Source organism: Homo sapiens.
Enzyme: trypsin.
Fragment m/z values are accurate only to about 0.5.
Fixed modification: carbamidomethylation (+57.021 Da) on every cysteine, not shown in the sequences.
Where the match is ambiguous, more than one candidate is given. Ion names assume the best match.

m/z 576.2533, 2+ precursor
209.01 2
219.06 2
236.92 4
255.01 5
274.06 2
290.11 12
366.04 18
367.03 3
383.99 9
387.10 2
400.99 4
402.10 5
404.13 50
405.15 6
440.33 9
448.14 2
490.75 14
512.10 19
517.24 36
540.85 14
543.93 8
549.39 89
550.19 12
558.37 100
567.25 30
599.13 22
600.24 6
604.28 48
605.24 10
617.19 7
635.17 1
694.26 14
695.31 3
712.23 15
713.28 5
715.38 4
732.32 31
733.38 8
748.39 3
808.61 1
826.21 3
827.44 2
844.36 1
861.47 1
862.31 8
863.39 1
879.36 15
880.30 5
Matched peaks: 290.11 = y(2) | 404.13 = y(3) | 517.24 = y(4) | 604.28 = y(5) | 732.32 = y(6) | 879.36 = y(7) | 440.33 = y(7)^2 | 490.75 = y(8)^2 | 635.17 = b(5) | 748.39 = b(6) | 387.10 = y(3)-17 | 715.38 = y(6)-17 | 255.01 = b(2)-18 | 402.10 = b(3)-18 | 617.19 = b(5)-18 | 844.36 = b(7)-18 | 567.25 = precursor-18^2 | 405.15 = y(3) M+1 | 605.24 = y(5) M+1 | 733.38 = y(6) M+1 | 880.30 = y(7) M+1
Proposed sequence: (ac)-ETM(ox)QSLNDR
P(correct): 80%
Also possible: none found
Precursor neutral mass: 1150.492 Da